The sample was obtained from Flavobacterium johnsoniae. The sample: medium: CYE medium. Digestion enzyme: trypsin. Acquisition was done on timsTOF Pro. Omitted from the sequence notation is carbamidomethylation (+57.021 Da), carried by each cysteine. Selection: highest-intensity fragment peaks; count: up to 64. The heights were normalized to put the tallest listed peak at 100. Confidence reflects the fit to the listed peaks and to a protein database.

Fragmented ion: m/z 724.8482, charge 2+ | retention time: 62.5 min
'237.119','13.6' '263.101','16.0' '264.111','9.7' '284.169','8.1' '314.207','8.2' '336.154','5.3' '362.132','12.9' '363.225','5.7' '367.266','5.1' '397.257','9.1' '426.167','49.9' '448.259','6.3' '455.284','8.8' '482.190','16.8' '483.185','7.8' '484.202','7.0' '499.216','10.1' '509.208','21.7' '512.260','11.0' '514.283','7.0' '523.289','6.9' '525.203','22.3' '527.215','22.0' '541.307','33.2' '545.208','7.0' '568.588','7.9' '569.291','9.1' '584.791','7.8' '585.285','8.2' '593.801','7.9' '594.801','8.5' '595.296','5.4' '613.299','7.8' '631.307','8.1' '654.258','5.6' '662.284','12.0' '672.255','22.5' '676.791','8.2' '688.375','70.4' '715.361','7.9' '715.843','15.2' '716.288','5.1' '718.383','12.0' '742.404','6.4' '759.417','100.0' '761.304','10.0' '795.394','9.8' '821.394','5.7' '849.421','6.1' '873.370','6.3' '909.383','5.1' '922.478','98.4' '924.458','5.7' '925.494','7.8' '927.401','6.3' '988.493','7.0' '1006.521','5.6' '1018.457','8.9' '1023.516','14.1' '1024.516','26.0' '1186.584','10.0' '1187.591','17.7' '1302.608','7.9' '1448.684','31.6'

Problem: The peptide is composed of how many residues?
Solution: Residues: 12.

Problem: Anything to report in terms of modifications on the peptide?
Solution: Modifications to report: none.

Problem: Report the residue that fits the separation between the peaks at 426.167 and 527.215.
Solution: The spacing of 101.048 matches threonine (T), whose residue mass is 101.048.

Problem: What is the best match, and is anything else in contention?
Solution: FDYTYAFSGLHK
Posterior probability: 99%

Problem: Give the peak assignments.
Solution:
- y2+, 284.169
- y3+, 397.257
- y5+, 541.307
- y6+, 688.375
- y7+, 759.417
- y8+, 922.478
- y9+, 1023.516
- y9++, 512.260
- y10+, 1186.584
- y10++, 593.801
- b2+, 263.101
- b3+, 426.167
- b4+, 527.215
- b6+, 761.304
- y5-H2O+, 523.289
- y10-H2O++, 584.791
- y10-NH3++, 585.285
- b4-H2O+, 509.208
- b5-H2O+, 672.255
- a4+, 499.216
- p-H2O++, 715.843
- p+, 1448.684
- internal TYA, 336.154

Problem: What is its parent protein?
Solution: Outer membrane receptor proteins, mostly Fe transport (SAMN05444388_101419, A0A1M5GHQ6), residues 294 to 305 (other genes whose proteins hold it: 1).

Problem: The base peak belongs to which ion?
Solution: For m/z 759.417, the assignment is y7+: the last 7 residues (AFSGLHK), charge 1+.